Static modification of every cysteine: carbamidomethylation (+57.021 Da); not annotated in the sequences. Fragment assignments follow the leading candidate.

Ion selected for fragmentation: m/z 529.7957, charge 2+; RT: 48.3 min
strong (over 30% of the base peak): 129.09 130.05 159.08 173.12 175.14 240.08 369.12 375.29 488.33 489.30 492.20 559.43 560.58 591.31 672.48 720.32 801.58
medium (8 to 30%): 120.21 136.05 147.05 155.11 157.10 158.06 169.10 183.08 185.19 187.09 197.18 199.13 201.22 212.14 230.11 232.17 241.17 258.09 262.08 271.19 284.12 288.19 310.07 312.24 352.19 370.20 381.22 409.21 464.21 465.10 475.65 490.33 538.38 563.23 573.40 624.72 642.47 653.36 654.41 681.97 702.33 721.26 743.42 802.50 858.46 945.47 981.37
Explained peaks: y1 +R (175.14), y2 +S (262.08), y3 +L (375.29), y4 +I (488.33), y5 +A (559.43), y6 +I (672.48), y7 +E (801.58), b2 +EQ (258.09), y1-H2O (157.10), b2-H2O (240.08), b3-H2O (369.12), a2 (230.11), y5 M+1 (560.58), y7 M+1 (802.50)
Possible sequences:
* EQEIAILSR (high, 99%)
Modified residues: none
Elemental formula: C45H79N13O16
Mass error: +0.1 ppm
Backbone bonds with an ion: 7 of 8
Precursor neutral mass: 1057.577 Da

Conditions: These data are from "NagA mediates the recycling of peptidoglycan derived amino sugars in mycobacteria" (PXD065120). Source species: Mycolicibacterium smegmatis. Experimental condition: material: whole cells; medium: Middlebrook 7H9; time: mid-exponential phase (OD600 0.8); genotype: wild type. Protease: trypsin. Mass spectrometer used: Orbitrap Fusion. Fragment masses are of low resolution, good to about 0.5 m/z.